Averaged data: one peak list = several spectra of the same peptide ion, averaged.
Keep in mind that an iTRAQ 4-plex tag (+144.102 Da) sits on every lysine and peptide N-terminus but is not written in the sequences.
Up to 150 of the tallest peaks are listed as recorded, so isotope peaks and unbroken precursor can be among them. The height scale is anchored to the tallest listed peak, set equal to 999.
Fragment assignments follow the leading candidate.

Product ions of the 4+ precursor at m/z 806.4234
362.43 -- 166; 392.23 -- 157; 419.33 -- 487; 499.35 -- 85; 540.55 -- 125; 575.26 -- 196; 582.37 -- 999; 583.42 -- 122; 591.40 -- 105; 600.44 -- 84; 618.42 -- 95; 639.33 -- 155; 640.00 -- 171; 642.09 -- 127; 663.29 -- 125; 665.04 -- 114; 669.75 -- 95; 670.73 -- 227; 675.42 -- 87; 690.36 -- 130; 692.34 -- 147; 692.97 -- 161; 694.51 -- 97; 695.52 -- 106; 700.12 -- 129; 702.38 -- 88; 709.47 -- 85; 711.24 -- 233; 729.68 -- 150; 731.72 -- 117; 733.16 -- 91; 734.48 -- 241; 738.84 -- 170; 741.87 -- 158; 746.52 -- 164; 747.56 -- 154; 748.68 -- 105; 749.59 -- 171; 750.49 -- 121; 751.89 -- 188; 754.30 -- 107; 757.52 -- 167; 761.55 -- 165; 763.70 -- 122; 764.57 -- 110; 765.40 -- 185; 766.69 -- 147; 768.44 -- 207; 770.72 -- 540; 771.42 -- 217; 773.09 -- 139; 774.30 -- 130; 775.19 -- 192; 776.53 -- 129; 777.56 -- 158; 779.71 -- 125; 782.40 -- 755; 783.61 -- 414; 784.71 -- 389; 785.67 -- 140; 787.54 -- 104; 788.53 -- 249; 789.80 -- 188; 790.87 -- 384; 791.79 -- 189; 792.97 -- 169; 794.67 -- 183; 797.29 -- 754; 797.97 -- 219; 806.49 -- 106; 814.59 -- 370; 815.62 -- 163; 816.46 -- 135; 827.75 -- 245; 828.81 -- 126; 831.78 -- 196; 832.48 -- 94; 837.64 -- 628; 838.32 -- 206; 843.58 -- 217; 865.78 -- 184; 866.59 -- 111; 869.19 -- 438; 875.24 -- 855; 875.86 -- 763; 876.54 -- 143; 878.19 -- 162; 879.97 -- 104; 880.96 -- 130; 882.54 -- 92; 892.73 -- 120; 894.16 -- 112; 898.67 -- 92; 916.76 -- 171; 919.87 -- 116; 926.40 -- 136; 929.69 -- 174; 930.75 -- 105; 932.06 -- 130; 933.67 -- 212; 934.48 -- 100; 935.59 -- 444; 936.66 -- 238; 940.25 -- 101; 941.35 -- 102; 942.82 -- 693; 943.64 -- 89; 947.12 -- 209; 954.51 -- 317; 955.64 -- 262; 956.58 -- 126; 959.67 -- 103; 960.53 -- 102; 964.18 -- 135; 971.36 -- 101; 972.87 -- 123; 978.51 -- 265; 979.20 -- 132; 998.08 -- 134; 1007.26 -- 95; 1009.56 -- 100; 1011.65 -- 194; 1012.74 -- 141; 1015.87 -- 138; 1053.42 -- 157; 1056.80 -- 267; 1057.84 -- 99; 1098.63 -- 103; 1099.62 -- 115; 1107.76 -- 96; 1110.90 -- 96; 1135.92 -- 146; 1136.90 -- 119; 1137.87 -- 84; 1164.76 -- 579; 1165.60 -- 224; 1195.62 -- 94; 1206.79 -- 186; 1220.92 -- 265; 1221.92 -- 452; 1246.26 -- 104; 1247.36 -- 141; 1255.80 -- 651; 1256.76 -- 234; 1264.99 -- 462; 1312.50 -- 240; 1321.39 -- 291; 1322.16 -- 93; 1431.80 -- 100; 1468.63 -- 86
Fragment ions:
- 419.33: y3
- 582.37: y4
- 695.52: y5
- 782.40: y6
- 1009.56: y9
- 1468.63: y14
- 916.76: y17++
- 878.19: b13++
- 942.82: b14++
- 1107.76: b18++
- 1164.76: b20++
- 1264.99: b22++
- 1321.39: b23++
- 869.19: b13-H2O++
- 1255.80: b22-H2O++
- 583.42: y4 isotope
Best hit: IIKDFMIQGGDFTEGN(deam)GTGGISIYGAK - leaning, 70%; else IIKDFMIQ(deam)GGDFTEGNGTGGISIYGAK - doubtful, 30%
Too few site-determining ions to place the modification firmly.
From protein: Peptidyl-prolyl cis-trans isomerase CYP20-3, chloroplastic (CYP20-3, P34791); Protein's organism: Arabidopsis thaliana

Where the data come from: The sample derives from Arabidopsis thaliana. Fragmented using CID. Fragment m/z values are accurate only to about 0.5.